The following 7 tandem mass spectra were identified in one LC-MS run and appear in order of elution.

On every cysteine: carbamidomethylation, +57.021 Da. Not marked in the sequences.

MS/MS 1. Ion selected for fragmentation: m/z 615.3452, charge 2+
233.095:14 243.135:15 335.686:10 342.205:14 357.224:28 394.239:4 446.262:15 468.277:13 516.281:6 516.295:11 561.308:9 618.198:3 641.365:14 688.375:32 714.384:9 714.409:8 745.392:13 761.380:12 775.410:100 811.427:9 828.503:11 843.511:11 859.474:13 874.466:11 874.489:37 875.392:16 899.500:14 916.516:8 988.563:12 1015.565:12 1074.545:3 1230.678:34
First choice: ELLVSATAAQAR (90%)
Peak identities: 243.14 is b2 | 335.69 is y7-18^2+ | 516.30 is y5 | 688.38 is y7 | 714.41 is b7 | 775.41 is y8 | 874.47 is y9

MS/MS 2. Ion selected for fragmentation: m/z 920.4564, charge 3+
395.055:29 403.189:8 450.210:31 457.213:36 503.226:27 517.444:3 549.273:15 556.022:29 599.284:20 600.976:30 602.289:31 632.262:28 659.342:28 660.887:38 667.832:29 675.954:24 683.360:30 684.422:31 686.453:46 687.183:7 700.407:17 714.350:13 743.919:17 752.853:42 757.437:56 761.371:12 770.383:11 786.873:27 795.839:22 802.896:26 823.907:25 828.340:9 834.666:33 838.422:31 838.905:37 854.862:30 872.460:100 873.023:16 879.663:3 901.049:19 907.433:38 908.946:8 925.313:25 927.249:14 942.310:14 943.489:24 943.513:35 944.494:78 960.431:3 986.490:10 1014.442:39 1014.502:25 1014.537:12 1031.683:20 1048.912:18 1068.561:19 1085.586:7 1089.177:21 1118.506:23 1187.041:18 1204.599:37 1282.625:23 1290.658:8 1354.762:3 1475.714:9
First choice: VASYQAASGALGQEAAQAAAADGGGGAALVR (90%)
Peak identities: 549.27 is b5 | 602.29 is b6-18 | 700.41 is y8 | 757.44 is y9 | 872.46 is y10 | 943.49 is y11 | 1014.54 is y12 | 1068.56 is y13-17 | 1085.59 is y13 | 1204.60 is b13 | 1475.71 is b16

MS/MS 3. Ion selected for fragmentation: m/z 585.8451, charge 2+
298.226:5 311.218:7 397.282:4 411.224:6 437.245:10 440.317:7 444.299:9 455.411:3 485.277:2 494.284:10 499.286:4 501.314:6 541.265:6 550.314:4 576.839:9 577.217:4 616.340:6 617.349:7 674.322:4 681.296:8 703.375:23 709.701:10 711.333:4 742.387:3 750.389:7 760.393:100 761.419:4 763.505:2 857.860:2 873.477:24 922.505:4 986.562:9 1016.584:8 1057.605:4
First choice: LALLGSGDGLVR (99%)
Peak identities: 437.25 is y9^2+ | 444.30 is y4 | 485.28 is y10-17^2+ | 576.84 is parent-18^2+ | 616.34 is y6 | 703.38 is y7 | 742.39 is y8-18 | 760.39 is y8 | 873.48 is y9 | 986.56 is y10 | 1057.61 is y11

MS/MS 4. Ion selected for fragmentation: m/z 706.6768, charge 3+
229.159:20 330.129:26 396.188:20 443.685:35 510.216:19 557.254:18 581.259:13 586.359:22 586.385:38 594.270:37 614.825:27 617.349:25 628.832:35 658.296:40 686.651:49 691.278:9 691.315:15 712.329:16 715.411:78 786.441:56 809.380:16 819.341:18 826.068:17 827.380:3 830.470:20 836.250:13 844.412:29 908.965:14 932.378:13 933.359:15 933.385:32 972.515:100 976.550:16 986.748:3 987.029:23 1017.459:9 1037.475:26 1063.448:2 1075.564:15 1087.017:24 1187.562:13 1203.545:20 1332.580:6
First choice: [Acetyl]-METREENLTGEAEQVLAR (90%)
Peak identities: 330.13 is int(EAE) | 586.36 is y5 | 715.41 is y6 | 786.44 is y7 | 932.38 is b7 | 972.52 is y9 | 1203.55 is b10 | 1332.58 is b11

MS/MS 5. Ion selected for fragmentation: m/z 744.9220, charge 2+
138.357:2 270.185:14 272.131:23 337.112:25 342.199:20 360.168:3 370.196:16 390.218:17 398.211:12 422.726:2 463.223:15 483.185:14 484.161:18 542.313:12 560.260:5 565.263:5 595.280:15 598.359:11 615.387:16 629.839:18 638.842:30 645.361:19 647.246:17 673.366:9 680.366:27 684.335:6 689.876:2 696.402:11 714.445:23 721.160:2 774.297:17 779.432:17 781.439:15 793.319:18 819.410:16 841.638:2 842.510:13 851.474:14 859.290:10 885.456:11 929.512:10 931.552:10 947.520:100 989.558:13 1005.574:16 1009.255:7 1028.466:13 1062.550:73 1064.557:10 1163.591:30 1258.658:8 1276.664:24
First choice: LVLTDPAVEYLAGK (90%)
Peak identities: 390.22 is y7^2+ | 542.31 is b5 | 629.84 is y12-18^2+ | 638.84 is y12^2+ | 680.37 is y6 | 779.43 is y7 | 929.51 is y9-18 | 947.52 is y9 | 1062.55 is y10 | 1163.59 is y11 | 1258.66 is y12-18 | 1276.66 is y12

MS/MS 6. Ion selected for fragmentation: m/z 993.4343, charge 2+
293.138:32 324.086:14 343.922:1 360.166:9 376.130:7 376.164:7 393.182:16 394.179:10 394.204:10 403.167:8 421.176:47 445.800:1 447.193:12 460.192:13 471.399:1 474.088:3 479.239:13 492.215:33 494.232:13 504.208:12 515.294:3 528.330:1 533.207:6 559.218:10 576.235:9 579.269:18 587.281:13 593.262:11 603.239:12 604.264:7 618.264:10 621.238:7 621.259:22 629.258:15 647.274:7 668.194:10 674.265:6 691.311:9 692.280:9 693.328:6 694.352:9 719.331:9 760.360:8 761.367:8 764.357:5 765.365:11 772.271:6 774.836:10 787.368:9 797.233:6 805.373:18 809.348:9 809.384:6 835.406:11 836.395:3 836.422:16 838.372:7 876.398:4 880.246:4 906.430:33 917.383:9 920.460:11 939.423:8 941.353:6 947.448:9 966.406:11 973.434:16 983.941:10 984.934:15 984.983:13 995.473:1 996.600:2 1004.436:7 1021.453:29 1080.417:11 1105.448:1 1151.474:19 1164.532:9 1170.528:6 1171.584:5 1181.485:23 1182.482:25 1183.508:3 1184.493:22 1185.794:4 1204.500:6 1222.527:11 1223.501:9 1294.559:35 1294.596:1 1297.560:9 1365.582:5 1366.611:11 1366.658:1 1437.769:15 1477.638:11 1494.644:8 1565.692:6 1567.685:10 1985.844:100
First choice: SGFEAEALCDAAANWMSR (99%)
Peak identities: 376.16 is y3-17 | 403.17 is b4-18 | 421.18 is b4 | 492.22 is b5 | 579.27 is y4 | 593.26 is a6 | 603.24 is b6-18 | 621.26 is b6 | 674.27 is b7-18 | 692.28 is b7 | 764.36 is y6 | 774.84 is y14-17^2+ | 787.37 is b8-18 | 805.37 is b8 | 906.43 is y8 | 984.93 is parent-17^2+ | 1004.44 is y9-17 | 1021.45 is y9 | 1080.42 is b10 | 1151.47 is b11 | 1181.49 is y10 | 1182.48 is y10 isotope | 1204.50 is b12-18 | 1222.53 is b12 | 1294.56 is y11 | 1365.58 is y12 | 1477.64 is y13-17 | 1494.64 is y13 | 1565.69 is y14 | 1985.84 is parent

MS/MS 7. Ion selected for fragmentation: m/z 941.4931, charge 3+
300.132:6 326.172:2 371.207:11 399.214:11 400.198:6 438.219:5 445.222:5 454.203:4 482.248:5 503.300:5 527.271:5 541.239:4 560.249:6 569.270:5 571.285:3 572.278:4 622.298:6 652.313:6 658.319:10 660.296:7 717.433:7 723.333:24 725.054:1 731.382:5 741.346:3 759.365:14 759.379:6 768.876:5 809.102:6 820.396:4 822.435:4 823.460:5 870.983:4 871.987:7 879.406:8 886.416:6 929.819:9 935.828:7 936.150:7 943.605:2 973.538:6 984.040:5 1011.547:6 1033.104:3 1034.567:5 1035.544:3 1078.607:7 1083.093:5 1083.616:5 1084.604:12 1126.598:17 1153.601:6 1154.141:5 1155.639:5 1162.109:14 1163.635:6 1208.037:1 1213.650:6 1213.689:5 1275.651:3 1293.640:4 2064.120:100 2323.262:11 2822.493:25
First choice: GGGGAVTASTPPEPLPAAVDFKDLASALGR (90%)
Peak identities: 300.13 is b5 | 503.30 is y5 | 571.29 is b8 | 658.32 is b9 | 741.35 is b10-18 | 759.37 is b10 | 870.98 is y17^2+ | 935.83 is parent-17^3+ | 984.04 is y19^2+ | 1083.09 is y21^2+ | 1126.60 is y22^2+ | 1153.60 is y23-17^2+ | 1162.11 is y23^2+ | 2064.12 is y20 | 2323.26 is y23 | 2822.49 is parent

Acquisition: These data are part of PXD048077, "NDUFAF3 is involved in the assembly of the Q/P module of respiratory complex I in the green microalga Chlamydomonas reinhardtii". Species sampled: Chlamydomonas reinhardtii. The study asks how mitochondrial complex I, including the ferredoxin bridge and carbonic anhydrase domain, is assembled in Chlamydomonas reinhardtii, focusing on the assembly factor NDUFAF3. Mitochondria from a strain with C-terminally 3xFLAG-tagged NDUFAF3 were used for anti-FLAG immunoprecipitations, compared with wild-type mitochondria. Protein G immunoprecipitations with or without TYKY antibodies were also run, and interacting proteins were identified by mass spectrometry. Protease used: trypsin. Instrument of acquisition: Q Exactive.